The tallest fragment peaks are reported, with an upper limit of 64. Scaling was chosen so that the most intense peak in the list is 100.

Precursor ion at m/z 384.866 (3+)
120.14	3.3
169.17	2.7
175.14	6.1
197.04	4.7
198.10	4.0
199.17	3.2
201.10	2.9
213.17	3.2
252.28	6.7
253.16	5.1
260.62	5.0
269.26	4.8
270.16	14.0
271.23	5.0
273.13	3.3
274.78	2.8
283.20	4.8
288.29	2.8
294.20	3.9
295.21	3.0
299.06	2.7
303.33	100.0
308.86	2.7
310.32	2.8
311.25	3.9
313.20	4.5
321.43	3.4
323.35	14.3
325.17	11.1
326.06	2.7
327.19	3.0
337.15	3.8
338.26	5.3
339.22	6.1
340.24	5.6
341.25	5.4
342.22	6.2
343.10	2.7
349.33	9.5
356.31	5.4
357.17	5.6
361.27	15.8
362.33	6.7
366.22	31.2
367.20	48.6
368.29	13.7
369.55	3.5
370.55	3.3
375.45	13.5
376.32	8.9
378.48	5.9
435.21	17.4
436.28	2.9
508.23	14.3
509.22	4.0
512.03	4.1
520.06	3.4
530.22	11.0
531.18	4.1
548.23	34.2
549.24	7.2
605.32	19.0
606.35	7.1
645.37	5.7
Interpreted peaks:
ion	m/z
y1 +R	175.14
y2 +W	361.27
y3 +F	508.23
y4 +P	605.32
y4^2	303.33
b4	435.21
b5 +L	548.23
b6 +P	645.37
b6^2	323.35
b3-H2O	270.16
b5-H2O	530.22
imm. F	120.14
b4 isotope	436.28
y3 isotope	509.22
b5-H2O isotope	531.18
b5 isotope	549.24
y4 isotope	606.35
Best candidate: TEGFLPFWR
Chance of being right: 0.99
Modifications: none
Chemical formula: C57H77N13O13
Calculated mass: 1151.5764 Da
Explained intensity: 48%
Backbone bonds with an ion: 5 of 8
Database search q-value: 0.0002
Neutral mass: 1151.576 Da

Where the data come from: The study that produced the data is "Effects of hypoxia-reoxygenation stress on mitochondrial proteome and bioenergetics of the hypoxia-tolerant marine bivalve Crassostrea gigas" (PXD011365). The sample material stems from Magallana gigas. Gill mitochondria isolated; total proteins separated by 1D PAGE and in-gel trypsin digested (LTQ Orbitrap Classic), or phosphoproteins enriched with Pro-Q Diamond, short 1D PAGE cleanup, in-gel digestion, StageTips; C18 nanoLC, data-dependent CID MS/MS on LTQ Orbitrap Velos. Experimental condition: material: gill mitochondria; extract: phosphoprotein-enriched mitochondrial proteins. The digesting enzyme was trypsin. Fragment tolerance: 0.5 m/z.